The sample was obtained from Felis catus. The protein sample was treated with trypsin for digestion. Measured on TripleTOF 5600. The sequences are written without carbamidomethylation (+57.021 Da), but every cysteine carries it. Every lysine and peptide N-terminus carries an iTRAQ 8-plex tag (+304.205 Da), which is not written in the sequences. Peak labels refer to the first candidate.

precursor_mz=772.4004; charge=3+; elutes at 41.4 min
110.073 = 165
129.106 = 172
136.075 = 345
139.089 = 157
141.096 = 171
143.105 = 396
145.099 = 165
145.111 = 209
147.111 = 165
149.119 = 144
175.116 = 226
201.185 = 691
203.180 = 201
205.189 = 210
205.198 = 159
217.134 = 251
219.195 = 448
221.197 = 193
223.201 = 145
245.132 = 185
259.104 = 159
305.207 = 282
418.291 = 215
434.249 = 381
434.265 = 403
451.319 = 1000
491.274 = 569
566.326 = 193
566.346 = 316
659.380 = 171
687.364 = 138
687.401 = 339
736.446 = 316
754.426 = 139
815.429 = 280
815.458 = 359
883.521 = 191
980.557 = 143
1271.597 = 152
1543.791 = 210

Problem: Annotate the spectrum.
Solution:
451.319: y1
566.346: y2
736.446: y4
883.521: y5
980.557: y6
434.249: b1
491.274: b2
687.401: b4
815.458: b5

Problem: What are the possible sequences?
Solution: EGPVQFEEDPFGLDK, confident

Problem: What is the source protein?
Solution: SNW domain-containing protein 1 (SNW1, A0ABI7XY73), residues 492 to 506.

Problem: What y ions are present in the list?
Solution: y1, y2, y4, y5 and y6.

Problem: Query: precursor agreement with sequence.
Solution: Referenced to the computed m/z of 772.4054, the error is -6.4 ppm.

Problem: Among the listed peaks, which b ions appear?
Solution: b1, b2, b4 and b5.